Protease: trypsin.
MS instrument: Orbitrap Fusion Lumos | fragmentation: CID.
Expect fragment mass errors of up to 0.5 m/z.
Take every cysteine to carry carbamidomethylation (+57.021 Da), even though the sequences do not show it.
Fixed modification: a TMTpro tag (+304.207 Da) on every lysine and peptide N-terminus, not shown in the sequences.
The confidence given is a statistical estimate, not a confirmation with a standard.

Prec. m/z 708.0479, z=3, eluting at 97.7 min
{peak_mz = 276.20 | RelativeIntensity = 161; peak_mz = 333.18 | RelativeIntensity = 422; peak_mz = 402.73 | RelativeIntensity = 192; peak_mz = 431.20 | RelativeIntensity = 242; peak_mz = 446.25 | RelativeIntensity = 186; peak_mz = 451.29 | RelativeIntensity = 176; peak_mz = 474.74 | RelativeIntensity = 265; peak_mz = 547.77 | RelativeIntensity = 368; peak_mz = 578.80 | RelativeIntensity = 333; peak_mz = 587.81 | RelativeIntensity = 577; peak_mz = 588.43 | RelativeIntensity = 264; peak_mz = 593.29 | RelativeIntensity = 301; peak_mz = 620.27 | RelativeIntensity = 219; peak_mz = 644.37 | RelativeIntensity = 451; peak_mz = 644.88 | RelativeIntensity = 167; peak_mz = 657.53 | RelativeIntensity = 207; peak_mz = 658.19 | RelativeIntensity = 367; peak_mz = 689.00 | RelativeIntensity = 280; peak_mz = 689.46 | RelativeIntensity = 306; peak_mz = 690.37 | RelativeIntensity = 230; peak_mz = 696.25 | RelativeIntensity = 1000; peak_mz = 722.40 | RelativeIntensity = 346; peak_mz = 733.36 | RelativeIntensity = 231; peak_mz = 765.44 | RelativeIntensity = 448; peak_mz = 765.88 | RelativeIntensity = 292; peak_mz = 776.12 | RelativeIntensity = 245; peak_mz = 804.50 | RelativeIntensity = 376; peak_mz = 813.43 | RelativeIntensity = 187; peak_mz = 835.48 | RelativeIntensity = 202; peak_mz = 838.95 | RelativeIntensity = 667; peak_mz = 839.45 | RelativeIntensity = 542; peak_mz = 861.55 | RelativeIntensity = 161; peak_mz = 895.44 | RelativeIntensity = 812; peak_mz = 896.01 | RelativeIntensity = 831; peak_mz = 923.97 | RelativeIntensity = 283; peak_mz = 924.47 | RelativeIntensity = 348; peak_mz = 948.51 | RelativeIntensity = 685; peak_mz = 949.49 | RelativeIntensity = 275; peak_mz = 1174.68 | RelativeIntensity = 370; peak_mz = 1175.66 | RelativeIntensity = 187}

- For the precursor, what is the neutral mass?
  From (m/z − 1.00728) × 3 we get 2121.122 Da.

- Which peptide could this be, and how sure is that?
  DAELAGSPELLEFLGTR
How sure: 99%
Alternative assignments: nothing close

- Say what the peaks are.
  276.20 -> y2, 333.18 -> y3, 402.73 -> b5++, 446.25 -> y4, 474.74 -> y8++, 578.80 -> b9-H2O++ or y10-H2O++, 587.81 -> y10++ or b9++, 593.29 -> y5, 620.27 -> b3, 644.37 -> b10++, 722.40 -> y6, 733.36 -> b4, 765.44 -> b12++, 804.50 -> b5, 835.48 -> y7, 838.95 -> b13++, 861.55 -> b6, 895.44 -> b14++, 924.47 -> b15++, 948.51 -> b7 or y8, 1174.68 -> y10, 1175.66 -> y10 isotope

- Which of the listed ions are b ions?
  b3, b4, b5, b6, b10, b12, b13, b14 and b15.

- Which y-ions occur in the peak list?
  y2, y3, y4, y5, y6, y7, y8 and y10.

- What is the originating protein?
  HCLS1-binding protein 3 (HS1BP3, Q53T59), residues 122 to 138.